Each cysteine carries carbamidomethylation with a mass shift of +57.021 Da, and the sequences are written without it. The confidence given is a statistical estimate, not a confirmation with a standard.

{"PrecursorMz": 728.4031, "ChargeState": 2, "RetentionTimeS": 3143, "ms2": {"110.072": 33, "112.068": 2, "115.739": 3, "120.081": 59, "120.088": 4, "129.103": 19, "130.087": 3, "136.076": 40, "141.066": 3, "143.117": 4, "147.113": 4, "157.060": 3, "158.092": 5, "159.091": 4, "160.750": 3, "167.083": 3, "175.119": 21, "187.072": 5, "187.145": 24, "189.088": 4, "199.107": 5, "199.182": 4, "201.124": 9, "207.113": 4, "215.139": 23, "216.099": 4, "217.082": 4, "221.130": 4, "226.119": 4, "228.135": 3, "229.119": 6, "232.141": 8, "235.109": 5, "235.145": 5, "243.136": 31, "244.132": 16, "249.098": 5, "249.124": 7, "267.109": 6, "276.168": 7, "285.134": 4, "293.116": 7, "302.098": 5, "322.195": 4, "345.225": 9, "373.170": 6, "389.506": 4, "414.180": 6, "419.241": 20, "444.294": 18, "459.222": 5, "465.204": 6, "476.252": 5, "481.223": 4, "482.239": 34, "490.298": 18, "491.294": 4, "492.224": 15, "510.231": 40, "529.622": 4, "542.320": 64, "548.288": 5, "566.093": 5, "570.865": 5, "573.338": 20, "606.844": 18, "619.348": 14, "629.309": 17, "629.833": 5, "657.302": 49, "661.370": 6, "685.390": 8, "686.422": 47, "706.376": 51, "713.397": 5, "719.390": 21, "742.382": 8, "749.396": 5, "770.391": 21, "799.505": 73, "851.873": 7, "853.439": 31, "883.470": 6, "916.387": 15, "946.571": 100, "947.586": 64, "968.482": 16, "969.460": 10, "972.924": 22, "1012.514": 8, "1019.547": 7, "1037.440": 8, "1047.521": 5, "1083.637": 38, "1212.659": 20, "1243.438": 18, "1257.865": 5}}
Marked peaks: {"y1": 175.12, "y2": 232.14, "y3": 345.23, "y4": 444.29, "y5": 573.34, "y6": 686.42, "y7": 799.51, "y8": 946.57, "y9": 1083.64, "y9++": 542.32, "y10++": 606.84, "b3": 244.13, "b4": 373.17, "b5": 510.23, "b6": 657.30, "b7": 770.39, "b8": 883.47, "b9": 1012.51, "y1-NH3": 158.09, "b3-H2O": 226.12, "b5-H2O": 492.22, "a5": 482.24, "a6": 629.31, "precursor-H2O++": 719.39, "VE-CO internal": 201.12, "LE-CO internal": 215.14, "VE internal": 229.12, "LE internal": 243.14, "EH-H2O internal": 249.10, "EH internal": 267.11, "HF internal": 285.13, "EHF internal": 414.18, "immonium H": 110.07, "immonium F": 120.08}
Ranking: {"SGVEHFILEVIGR": "99%"}
Chemical formula: C66H106N18O19
Theoretical neutral mass: 1454.7882 Da
Precursor mass error: +2.4 ppm
Residues whose order the peaks leave open: S1-V3

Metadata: The sample analysed here came from Homo sapiens. The experiment used HCD for fragmentation.